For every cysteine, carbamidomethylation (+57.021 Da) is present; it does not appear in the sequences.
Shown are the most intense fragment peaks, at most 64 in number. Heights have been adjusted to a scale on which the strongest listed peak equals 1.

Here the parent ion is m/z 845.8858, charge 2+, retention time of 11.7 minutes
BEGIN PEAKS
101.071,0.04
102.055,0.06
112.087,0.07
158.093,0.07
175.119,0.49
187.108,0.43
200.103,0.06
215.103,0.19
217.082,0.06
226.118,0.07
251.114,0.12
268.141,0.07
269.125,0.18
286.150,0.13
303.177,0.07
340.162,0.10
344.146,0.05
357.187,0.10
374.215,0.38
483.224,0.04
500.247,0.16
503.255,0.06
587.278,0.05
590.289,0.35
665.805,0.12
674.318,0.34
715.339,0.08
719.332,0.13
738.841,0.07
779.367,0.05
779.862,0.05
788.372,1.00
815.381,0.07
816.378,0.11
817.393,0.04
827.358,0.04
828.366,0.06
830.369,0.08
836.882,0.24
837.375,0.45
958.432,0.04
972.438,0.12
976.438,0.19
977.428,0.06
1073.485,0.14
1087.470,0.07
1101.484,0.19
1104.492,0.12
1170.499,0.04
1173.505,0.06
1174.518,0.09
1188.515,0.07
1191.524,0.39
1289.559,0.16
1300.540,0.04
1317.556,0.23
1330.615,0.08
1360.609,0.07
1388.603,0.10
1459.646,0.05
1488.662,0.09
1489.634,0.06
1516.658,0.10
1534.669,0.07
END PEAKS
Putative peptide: DVERSQEQESEAQR
ID confidence: high, 99%
Elemental formula: C65H107N23O30
Theoretical neutral mass: 1689.7554 Da
Error: +1.0 ppm
Matched intensity: 86%
Neutral mass: 1689.757 Da
Fragment annotation:
BEGIN PEAKS
101.071,0.04 (Q immonium)
102.055,0.06 (E immonium)
112.087,0.07 (R-NH3 immonium)
158.093,0.07 (y1-NH3)
175.119,0.49 (y1)
187.108,0.43 (a2)
200.103,0.06 (AQ internal)
215.103,0.19 (b2)
217.082,0.06 (ES internal)
226.118,0.07 (?)
251.114,0.12 (?)
268.141,0.07 (?)
269.125,0.18 (?)
286.150,0.13 (y2-NH3)
303.177,0.07 (y2)
340.162,0.10 (?)
344.146,0.05 (b3)
357.187,0.10 (y3-NH3)
374.215,0.38 (y3)
483.224,0.04 (b4-NH3)
500.247,0.16 (b4)
503.255,0.06 (y4)
587.278,0.05 (b5)
590.289,0.35 (y5)
665.805,0.12 (y11-NH3²⁺)
674.318,0.34 (y11²⁺)
715.339,0.08 (b6)
719.332,0.13 (y6)
738.841,0.07 (y12²⁺)
779.367,0.05 (y13-H2O²⁺)
779.862,0.05 (y13-NH3²⁺)
788.372,1.00 (y13²⁺)
815.381,0.07 (?)
816.378,0.11 (?)
817.393,0.04 (?)
827.358,0.04 (b7-NH3)
828.366,0.06 (?)
830.369,0.08 (y7-NH3)
836.882,0.24 (p-H2O²⁺)
837.375,0.45 (p-NH3²⁺)
958.432,0.04 (y8-H2O)
972.438,0.12 (b8)
976.438,0.19 (y8)
977.428,0.06 (?)
1073.485,0.14 (a9)
1087.470,0.07 (y9-NH3)
1101.484,0.19 (b9)
1104.492,0.12 (y9)
1170.499,0.04 (b10-H2O)
1173.505,0.06 (y10-H2O)
1174.518,0.09 (?)
1188.515,0.07 (b10)
1191.524,0.39 (y10)
1289.559,0.16 (a11)
1300.540,0.04 (b11-NH3)
1317.556,0.23 (b11)
1330.615,0.08 (?)
1360.609,0.07 (?)
1388.603,0.10 (b12)
1459.646,0.05 (y12-NH3)
1488.662,0.09 (a13)
1489.634,0.06 (?)
1516.658,0.10 (b13)
1534.669,0.07 (?)
END PEAKS

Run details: Ion dissociation was performed by HCD. Material: synthetic peptides.